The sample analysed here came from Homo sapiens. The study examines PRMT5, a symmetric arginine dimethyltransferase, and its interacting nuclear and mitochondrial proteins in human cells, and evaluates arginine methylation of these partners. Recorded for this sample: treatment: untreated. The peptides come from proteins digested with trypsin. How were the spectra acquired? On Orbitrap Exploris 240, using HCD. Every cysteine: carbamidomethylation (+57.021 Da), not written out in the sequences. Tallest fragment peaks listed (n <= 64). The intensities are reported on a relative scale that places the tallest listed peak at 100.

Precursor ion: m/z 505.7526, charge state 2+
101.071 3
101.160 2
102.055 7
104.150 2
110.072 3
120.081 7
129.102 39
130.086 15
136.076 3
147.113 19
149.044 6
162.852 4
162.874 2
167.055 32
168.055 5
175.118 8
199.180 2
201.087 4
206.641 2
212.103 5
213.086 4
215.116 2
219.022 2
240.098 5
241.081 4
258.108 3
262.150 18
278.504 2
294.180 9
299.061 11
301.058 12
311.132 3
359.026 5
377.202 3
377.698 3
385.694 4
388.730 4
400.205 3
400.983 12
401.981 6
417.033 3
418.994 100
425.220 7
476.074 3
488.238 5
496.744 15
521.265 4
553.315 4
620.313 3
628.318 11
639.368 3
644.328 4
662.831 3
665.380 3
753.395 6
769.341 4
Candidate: QEAEKMFK (confidence 98%)
Mods: none
Mass error: +0.4 ppm
Share of listed intensity explained: 32%
Bond coverage: 5 of 7
Protein: U2 small nuclear ribonucleoprotein A' (SNRPA1, P09661)
Residues: 156-163
Interpreted peaks:
147.11 y1
294.18 y2
425.22 y3
553.32 y4
753.40 y6
377.20 y6^2
258.11 b2
129.10 y1-H2O
130.09 y1-NH3
240.10 b2-H2O
241.08 b2-NH3
311.13 b3-H2O
101.07 a1
496.74 parent-H2O^2
102.06 E immonium
120.08 F immonium